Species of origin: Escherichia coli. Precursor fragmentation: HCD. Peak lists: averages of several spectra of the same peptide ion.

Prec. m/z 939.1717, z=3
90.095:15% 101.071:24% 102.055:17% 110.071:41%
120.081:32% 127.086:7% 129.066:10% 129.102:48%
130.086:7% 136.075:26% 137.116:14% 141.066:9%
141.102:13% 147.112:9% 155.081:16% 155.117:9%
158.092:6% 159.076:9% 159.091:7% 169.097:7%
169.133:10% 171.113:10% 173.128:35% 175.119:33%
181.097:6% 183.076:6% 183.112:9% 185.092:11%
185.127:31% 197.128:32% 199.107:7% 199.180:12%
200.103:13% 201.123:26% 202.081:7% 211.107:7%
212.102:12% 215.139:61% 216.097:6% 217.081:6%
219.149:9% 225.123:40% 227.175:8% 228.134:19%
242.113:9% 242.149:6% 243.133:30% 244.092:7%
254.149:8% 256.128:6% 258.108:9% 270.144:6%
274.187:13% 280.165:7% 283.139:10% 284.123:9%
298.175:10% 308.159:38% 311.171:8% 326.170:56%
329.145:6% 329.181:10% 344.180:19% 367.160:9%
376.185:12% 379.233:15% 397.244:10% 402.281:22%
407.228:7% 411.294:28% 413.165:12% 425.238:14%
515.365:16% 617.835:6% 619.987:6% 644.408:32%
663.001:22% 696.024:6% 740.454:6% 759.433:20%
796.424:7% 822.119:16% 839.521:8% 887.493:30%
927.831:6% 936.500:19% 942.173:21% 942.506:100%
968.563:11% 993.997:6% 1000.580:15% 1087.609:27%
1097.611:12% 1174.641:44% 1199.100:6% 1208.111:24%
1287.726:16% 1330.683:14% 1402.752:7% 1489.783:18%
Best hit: FVDR(+10)GERPFVLGPTHEEVITDLIR(+10)
Match confidence: probable
PTMs: a heavy SILAC label on R4 and a heavy SILAC label on R24
Formula: C114[13C]12H199N27[15N]8O37
Cleavages seen: 8 of 23
Residues the ladder does not order: F1-L11, G12-T14, I19-D21
Peak labels: 102.055 [imm(E)], 110.071 [imm(H)], 120.081 [imm(F)], 185.127 [y1], 219.149 [a2], 256.128 [b4-NH3++], 411.294 [y3], 617.835 [y10++], 740.454 [y6], 839.521 [y7], 968.563 [y8], 1097.611 [y9], 1489.783 [y13]